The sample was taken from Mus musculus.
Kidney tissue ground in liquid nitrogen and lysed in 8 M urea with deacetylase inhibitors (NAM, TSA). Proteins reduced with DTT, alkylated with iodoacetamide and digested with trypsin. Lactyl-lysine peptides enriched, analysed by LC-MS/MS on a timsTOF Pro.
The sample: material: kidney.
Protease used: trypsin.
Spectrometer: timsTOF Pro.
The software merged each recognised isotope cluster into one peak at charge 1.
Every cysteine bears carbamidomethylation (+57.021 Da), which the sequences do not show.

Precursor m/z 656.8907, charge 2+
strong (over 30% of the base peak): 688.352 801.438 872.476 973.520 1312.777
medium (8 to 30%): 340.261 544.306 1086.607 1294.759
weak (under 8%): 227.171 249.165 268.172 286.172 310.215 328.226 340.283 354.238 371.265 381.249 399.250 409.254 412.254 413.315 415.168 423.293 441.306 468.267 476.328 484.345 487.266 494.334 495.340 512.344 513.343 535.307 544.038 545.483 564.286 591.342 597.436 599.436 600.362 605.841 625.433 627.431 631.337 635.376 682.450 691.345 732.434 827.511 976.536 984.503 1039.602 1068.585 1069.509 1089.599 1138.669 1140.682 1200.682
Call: LLLTAIGYGHVR
Match confidence: 0.99
Alternatives: none close
Modified residues: none
Monoisotopic mass: 1311.7663 Da
Intensity explained: 83%
Precursor neutral mass: 1311.767 Da
Peak assignments:
1312.777: prec
688.352: y6
973.520: y9
801.438: y7
872.476: y8
1086.607: y10
340.261: b3
631.337: y5
468.267: y4
441.306: b4
227.171: b2
423.293: b4-H2O
494.334: b5-H2O
487.266: y9²⁺
597.436: a6
1138.669: b11
512.344: b5
682.450: b7
1039.602: b10
413.315: a4
591.342: y11-H2O²⁺
625.433: b6
1068.585: y10-H2O
328.226: int LLT
827.511: b8-H2O
310.215: int LLT-H2O